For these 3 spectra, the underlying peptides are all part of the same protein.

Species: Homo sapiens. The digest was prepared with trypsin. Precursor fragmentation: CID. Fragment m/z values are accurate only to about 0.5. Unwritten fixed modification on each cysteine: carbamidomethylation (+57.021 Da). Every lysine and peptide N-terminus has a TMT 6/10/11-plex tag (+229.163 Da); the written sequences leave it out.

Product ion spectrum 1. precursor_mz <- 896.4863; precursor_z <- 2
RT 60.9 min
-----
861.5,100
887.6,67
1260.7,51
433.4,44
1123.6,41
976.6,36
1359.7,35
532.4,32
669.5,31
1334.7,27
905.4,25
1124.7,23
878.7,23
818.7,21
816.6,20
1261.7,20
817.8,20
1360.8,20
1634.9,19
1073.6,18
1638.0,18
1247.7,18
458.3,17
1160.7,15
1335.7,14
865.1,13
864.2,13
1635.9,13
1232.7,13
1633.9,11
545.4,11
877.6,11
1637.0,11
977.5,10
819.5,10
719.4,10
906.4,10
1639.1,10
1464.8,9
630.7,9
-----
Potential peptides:
#1 VESSSGEAFHVGK (confidence 0.99)
Fragment ions: 1260.7 b10 | 433.4 y2 | 1123.6 b9 | 976.6 b8 | 1359.7 b11 | 532.4 y3 | 669.5 y4 | 1334.7 y11 | 905.4 b7 | 1124.7 b9 13C | 816.6 y5 | 1261.7 b10 13C | 1360.8 b11 13C | 1073.6 y8 | 1247.7 y10 | 458.3 b2 | 1160.7 y9 | 1335.7 y11 13C | 1232.7 a10 | 545.4 b3 | 977.5 b8 13C | 719.4 b5 | 906.4 b7 13C

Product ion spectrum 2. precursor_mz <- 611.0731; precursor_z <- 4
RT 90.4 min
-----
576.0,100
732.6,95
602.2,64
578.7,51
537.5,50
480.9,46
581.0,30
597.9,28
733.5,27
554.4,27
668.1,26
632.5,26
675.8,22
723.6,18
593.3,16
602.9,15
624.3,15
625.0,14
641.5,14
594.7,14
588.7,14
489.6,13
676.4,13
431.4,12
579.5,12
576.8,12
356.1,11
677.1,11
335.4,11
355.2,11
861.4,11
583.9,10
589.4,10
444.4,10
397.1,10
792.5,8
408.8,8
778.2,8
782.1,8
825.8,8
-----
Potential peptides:
#1 TFSGVASVESSSGEAFHVGK (confidence 0.99)
Fragment ions: 732.6 y12^2+ | 537.5 y8^2+ or a3 | 581.0 y9^2+ | 597.9 b10^2+ | 668.1 y11^2+ | 632.5 b11-H2O^2+ | 624.3 y10^2+ | 641.5 b11^2+ | 335.4 y4^2+ | 444.4 y6^2+ | 792.5 b6 | 408.8 y5^2+ | 778.2 b14^2+ | 782.1 y13^2+ | 825.8 y14^2+

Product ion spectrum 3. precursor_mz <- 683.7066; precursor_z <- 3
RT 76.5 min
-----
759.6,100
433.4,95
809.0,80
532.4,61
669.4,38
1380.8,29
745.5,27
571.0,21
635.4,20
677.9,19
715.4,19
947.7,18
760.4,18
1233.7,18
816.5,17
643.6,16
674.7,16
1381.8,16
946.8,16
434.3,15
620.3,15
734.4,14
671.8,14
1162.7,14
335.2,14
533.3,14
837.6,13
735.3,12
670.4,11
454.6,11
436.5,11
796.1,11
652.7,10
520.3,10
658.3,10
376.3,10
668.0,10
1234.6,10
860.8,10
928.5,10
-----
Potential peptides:
#1 VASVESSSGEAFHVGK (confidence 0.99)
Fragment ions: 759.6 b13^2+ | 433.4 y2 | 809.0 b14^2+ | 532.4 y3 | 669.4 y4 | 1380.8 b12 | 677.9 parent-H2O^3+ | 715.4 b5 | 1233.7 b11 | 816.5 y5 | 1381.8 b12 13C | 434.3 y2 13C | 1162.7 b10 | 335.2 y4^2+ | 533.3 y3 13C | 837.6 b15^2+ | 670.4 y4 13C | 376.3 y1 | 668.0 y11^2+ | 1234.6 b11 13C | 860.8 y15^2+

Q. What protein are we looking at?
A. Alpha-2-HS-glycoprotein (AHSG, P12763, Bos taurus).

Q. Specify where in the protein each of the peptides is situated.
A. TFSGVASVESSSGEAFHVGK (314-333), VASVESSSGEAFHVGK (318-333), VESSSGEAFHVGK (321-333).

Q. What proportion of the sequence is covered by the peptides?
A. 20 of the 359 residues, or 6%.